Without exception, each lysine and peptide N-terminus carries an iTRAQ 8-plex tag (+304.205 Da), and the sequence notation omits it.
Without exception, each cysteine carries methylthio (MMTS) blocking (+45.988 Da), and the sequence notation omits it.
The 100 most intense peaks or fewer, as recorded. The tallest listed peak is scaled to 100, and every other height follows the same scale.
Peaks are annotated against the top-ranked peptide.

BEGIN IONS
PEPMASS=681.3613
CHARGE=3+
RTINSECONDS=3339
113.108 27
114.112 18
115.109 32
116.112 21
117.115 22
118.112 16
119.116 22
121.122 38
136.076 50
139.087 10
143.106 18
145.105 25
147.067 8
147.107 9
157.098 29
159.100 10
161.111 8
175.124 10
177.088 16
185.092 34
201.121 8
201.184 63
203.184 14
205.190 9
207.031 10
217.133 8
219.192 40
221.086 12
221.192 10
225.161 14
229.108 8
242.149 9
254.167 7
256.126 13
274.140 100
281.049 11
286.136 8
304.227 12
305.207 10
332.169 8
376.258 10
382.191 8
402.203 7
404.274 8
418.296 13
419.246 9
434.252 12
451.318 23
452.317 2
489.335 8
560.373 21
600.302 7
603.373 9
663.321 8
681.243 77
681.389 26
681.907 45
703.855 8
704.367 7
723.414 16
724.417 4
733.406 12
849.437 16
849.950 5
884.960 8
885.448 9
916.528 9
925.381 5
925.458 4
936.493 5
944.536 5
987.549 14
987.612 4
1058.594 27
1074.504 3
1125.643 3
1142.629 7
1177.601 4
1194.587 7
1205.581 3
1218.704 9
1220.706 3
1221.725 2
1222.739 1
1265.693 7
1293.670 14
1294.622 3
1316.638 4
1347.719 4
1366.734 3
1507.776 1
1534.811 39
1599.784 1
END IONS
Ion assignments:
* 177.088 = y2 +SA
* 274.140 = y3 +P
* 434.252 = b1 +E
* 663.321 = b3 +ND
* 1194.587 = b7
* 1293.670 = b8 +V
* 1534.811 = b10 +LQ
* 849.437 = b11++ +Y
* 884.960 = b12++ +A
* 256.126 = y3-H2O
* 1177.601 = b7-NH3
* 136.076 = imm. Y
* 113.108 = reporter
* 114.112 = reporter
* 115.109 = reporter
* 116.112 = reporter
* 117.115 = reporter
* 118.112 = reporter
* 119.116 = reporter
* 121.122 = reporter
Peptide call: ENDFDRLVLQYAPSA (good, 90%)
Calculated mass: 2041.0423 Da | Precursor error: +9.7 ppm | Share of listed intensity explained: 35% | Bonds covered: 8 of 14 | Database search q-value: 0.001 | Taxon: Homo sapiens | Observed mass: 2041.062 Da | Order taken from the database: N2-D3, F4-L7, L9-Q10, S14-A15

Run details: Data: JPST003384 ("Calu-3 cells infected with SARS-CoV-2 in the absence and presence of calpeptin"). Origin (species): Homo sapiens. The sample: strain: Calu-3; material: cells. Digestion of the proteins employed trypsin. The peptides were measured on TripleTOF 5600.